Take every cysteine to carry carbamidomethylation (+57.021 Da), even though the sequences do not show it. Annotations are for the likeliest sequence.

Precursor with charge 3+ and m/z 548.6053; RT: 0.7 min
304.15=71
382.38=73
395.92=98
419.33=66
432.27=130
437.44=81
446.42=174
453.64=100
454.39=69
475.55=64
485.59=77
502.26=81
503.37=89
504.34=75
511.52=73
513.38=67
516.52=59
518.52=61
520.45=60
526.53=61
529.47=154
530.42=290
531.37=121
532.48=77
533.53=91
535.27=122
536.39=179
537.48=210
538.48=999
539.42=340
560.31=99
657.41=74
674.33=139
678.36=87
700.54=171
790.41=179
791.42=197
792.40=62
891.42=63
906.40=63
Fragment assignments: 432.27 y_3, 560.31 y_4, 657.41 y_5-NH3, 674.33 y_5
Best hit: AGIEH(+15.99)GLLYNQEQR
Confidence: 0.25
Observed mass: 1642.794 Da

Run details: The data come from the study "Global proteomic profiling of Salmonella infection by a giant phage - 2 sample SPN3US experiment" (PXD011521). Proteins were subjected to digestion with trypsin. Spectra from LTQ Orbitrap Velos. Fragment masses are of low resolution, good to about 0.5 m/z.